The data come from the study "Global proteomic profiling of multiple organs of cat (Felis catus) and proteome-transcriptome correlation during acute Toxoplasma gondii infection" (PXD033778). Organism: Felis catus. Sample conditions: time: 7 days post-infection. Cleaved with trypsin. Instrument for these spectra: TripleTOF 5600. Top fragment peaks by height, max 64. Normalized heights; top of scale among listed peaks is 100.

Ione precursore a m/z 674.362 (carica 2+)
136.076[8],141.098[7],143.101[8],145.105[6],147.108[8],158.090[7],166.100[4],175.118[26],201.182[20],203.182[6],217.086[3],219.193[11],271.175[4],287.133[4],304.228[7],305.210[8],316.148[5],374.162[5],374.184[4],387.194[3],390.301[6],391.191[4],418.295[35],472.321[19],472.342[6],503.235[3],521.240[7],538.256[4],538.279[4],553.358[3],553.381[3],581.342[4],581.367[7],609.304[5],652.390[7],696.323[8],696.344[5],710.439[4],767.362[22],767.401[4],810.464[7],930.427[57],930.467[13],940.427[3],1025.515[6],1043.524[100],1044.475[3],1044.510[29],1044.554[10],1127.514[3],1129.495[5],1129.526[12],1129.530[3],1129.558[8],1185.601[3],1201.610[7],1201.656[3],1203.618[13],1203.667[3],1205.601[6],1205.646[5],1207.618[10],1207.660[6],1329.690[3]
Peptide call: [+304.2054]-LYASAFSER (0.99)
PTMs: an iTRAQ 8-plex tag on the N-terminus | Chemical formula: C54[13C]7H94N15[15N]O18 | Bond coverage: 8 of 8 | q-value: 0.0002 | Observed mass: 1346.709 Da
Peak annotations:
ion	m/z
y1 +R	175.118
y3 +SE	391.191
y4 +F	538.256
y5 +A	609.304
y6 +S	696.323
y7 +A	767.362
y8 +Y	930.427
b1 +[+304.2054]-L	418.295
b2 +Y	581.367
b3 +A	652.390
b5 +SA	810.464
b7 +FS	1044.554
y1-NH3	158.090
y2-NH3	287.133
y3-NH3	374.162
y4-NH3	521.240
a1	390.301
a2	553.358
Y immonium	136.076
cleaved tag	305.210